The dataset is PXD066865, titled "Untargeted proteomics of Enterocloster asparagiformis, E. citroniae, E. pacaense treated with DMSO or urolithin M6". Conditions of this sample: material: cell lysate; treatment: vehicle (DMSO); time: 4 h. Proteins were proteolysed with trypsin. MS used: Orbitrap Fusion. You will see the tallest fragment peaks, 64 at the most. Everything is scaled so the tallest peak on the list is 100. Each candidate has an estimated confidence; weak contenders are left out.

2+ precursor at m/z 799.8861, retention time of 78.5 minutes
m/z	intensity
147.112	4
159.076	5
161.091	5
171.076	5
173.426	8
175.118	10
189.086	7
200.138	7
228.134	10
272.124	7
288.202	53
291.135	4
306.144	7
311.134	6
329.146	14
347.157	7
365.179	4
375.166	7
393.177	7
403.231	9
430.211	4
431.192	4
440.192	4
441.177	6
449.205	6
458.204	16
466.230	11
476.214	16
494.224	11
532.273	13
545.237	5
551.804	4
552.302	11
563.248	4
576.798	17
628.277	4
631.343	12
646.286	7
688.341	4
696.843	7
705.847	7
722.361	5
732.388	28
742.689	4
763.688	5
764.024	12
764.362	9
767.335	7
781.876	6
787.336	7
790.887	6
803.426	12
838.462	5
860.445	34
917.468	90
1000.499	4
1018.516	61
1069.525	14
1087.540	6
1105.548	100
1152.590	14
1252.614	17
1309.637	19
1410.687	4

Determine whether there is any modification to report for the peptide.
Negative.

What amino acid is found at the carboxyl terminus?
Arginine, written R.

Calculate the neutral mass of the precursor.
Multiplying (m/z − 1.00728) by 2 gives a neutral mass of 1597.758 Da.

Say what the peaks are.
175.118: y1+
288.202: y2+
403.231: y3+
532.273: y4+
631.343: y5+
732.388: y6+
803.426: y7+
860.445: y8+
917.468: y9+
1018.516: y10+
1105.548: y11+
1252.614: y12+
1309.637: y13+
1410.687: y14+
705.847: y14++
189.086: b2+
347.157: b4+
494.224: b5+
1000.499: y10-H2O+
1087.540: y11-H2O+
696.843: y14-H2O++
171.076: b2-H2O+
272.124: b3-H2O+
329.146: b4-H2O+
476.214: b5-H2O+
563.248: b6-H2O+
161.091: a2+
466.230: a5+
790.887: prec-H2O++
159.076: internal TG
306.144: internal TGF
393.177: internal STGF

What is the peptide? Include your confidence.
TSTGFSTGGATVEDIR (99%)

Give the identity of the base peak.
That peak, m/z 1105.548, is y11+: the last 11 residues (STGGATVEDIR), charge 1+.

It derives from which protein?
Deoxyribose-phosphate aldolase (deoC, A0A3E2VIY7, Enterocloster citroniae), residues 152 to 167.

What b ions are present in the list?
b2, b4 and b5.